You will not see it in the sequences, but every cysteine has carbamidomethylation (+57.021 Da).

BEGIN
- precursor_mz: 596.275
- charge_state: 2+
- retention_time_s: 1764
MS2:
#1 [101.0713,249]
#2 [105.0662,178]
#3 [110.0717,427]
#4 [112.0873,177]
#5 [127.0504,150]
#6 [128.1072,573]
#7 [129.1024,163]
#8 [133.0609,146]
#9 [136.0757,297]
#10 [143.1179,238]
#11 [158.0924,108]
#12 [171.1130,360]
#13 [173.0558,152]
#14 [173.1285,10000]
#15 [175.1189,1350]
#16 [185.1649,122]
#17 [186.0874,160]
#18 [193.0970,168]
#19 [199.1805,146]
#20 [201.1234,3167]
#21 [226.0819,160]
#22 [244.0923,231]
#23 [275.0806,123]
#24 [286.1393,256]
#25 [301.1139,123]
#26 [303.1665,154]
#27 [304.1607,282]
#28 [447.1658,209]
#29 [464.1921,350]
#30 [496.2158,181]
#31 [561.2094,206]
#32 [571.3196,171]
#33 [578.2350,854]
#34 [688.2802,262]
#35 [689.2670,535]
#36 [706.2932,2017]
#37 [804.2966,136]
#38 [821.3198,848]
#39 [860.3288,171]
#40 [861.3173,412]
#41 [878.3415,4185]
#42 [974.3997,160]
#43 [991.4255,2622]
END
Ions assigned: 101.07 (imm(Q)), 112.09 (imm(R-NH3)), 143.12 (int LG-CO), 158.09 (y1-NH3), 171.11 (int LG), 173.06 (int GD), 173.13 (a2), 175.12 (y1), 201.12 (b2), 244.09 (int DQ), 275.08 (int NC), 286.14 (int LGD), 301.11 (int GDQ), 304.16 (y2), 447.17 (y3-NH3), 464.19 (y3), 496.22 (y8^2), 561.21 (y4-NH3), 578.24 (y4), 688.28 (y5-H2O), 689.27 (y5-NH3), 706.29 (y5), 804.30 (y6-NH3), 821.32 (y6), 860.33 (y7-H2O), 861.32 (y7-NH3), 878.34 (y7), 974.40 (y8-NH3), 991.43 (y8)
Possible sequences:
#1 SILGDQNCER (confidence 99%)
Modified residues: only the fixed ones; Elemental formula: C46H78N16O19S; Monoisotopic mass: 1190.5350 Da; Share of listed intensity explained: 91%; Bond coverage: 8 of 9; Observed mass: 1190.535 Da

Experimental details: Species sampled: Synechococcus elongatus PCC 7942 = FACHB-805. Isolated thylakoid membranes digested in-solution with trypsin (Rapigest, ammonium bicarbonate), C18 StageTip desalting; nanoLC-MS/MS on a Q Exactive in data-dependent top-10 mode; label-free quantification in Progenesis QI. Sample conditions: strain: PCC 7942; material: isolated thylakoid membranes; genotype: wild type; medium: BG11; treatment: growth light (40 µmol photons m-2 s-1); time: 14 days. Digestion was done with trypsin. Measured on Q Exactive.